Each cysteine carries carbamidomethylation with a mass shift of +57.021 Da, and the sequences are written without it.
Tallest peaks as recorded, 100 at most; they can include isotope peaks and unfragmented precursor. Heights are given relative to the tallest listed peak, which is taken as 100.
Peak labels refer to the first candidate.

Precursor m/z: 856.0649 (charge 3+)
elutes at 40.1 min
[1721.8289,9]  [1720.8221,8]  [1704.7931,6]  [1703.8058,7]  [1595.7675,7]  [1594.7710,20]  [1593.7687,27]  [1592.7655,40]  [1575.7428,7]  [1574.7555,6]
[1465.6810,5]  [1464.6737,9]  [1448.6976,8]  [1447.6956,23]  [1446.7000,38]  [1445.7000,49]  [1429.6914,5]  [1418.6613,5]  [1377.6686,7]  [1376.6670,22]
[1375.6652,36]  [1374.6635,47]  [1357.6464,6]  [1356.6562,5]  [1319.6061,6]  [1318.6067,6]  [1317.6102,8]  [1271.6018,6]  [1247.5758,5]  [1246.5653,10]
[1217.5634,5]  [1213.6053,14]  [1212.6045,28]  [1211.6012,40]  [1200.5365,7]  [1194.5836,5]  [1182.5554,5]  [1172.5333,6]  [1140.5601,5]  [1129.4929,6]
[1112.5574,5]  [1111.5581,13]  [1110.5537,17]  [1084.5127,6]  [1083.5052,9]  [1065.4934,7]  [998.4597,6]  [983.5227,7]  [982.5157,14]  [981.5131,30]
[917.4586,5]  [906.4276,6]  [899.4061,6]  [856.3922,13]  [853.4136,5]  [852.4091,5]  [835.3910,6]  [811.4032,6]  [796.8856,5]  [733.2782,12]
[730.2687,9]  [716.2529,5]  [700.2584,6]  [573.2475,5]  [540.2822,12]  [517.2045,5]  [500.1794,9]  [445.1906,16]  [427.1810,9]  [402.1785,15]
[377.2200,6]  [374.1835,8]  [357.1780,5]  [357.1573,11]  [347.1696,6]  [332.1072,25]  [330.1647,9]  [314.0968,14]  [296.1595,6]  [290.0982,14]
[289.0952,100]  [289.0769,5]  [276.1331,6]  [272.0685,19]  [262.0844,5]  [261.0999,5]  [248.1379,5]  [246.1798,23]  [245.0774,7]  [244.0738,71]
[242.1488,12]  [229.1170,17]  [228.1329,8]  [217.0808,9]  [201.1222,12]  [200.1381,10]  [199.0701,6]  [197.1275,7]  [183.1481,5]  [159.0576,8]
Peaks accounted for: y2 +VK 246.1798 | y3 +M 377.2200 | y4 +Y 540.2822 | y6 +RD 811.4032 | y8 +GI 981.5131 | y9 +E 1110.5537 | y10 +T 1211.6012 | y11 +Y 1374.6635 | y12 +A 1445.7000 | y13 +F 1592.7655 | y13++ 796.8856 | y14 +Q 1720.8221 | y15++ +L 917.4586 | b2 +[Carbamyl]-MN 289.0952 | b3 +I 402.1785 | b4 +D 517.2045 | b6 +TD 733.2782 | y10-NH3 1194.5836 | y11-H2O 1356.6562 | y11-NH3 1357.6464 | y13-H2O 1574.7555 | y13-NH3 1575.7428 | y14-NH3 1703.8058 | y14-NH3++ 852.4091 | b2-NH3 272.0685 | b4-NH3 500.1794 | b6-NH3 716.2529 | a2 261.0999 | a3 374.1835 | int(DT-H2O) 199.0701 | int(NI-CO) 200.1381 | int(ID-CO) 201.1222 | int(DT) 217.0808 | int(NI) 228.1329 | int(ID) 229.1170 | int(LQ) 242.1488 | int(QF-CO) 248.1379 | int(QF) 276.1331 | int(DTD-H2O) 314.0968 | int(IDT) 330.1647 | int(DTD) 332.1072 | int(QFA) 347.1696 | int(IDTD) 445.1906 | b2 13C 290.0982 | y8 13C 982.5157 | y8 13C2 983.5227 | y9 13C 1111.5581 | y9 13C2 1112.5574 | y10 13C 1212.6045 | y10 13C2 1213.6053 | y11 13C 1375.6652 | y11 13C2 1376.6670 | y11 13C3 1377.6686 | y12 13C 1446.7000 | y12 13C2 1447.6956 | y12 13C3 1448.6976 | y13 13C 1593.7687 | y13 13C2 1594.7710 | y13 13C3 1595.7675 | y14 13C 1721.8289
Match: [Carbamyl]-MNIDTDLQFAYTEGIRDYMVK
ID confidence: 0.65
Neutral mass: 2565.173 Da

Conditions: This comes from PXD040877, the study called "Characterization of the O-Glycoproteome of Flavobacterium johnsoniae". Sample: Flavobacterium johnsoniae UW101. The sample: strain: UW101; material: soluble fraction; extract: SDS-PAGE gel bands, trypsin digest. The peptides come from proteins digested with trypsin. Spectra were acquired on Orbitrap Fusion Lumos.